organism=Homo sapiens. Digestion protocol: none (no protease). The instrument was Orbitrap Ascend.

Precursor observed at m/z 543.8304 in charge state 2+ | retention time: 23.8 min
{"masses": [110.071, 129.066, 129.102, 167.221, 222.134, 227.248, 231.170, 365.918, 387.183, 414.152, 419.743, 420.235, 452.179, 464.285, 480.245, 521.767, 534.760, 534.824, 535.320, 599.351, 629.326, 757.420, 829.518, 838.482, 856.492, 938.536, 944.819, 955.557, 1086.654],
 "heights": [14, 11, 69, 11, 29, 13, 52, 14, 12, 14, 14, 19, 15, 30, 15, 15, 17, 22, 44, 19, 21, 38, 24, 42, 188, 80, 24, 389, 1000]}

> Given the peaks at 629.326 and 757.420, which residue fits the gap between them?
The gap comes to 128.094. The residue that fits is lysine (K), residue mass 128.095.

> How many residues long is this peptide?
Number of residues: 9.

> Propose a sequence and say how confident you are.
KEKQDKVVL
Confidence in the match: secure, 99%
Alternatives: none

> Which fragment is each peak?
  231.17 y2
  419.74 b7-H2O^2
  420.24 b7-NH3^2
  534.82 prec-H2O^2
  535.32 prec-NH3^2
  629.33 b5
  757.42 b6
  829.52 y7
  838.48 b7-H2O
  856.49 b7
  938.54 b8-NH3
  955.56 b8
  1086.65 prec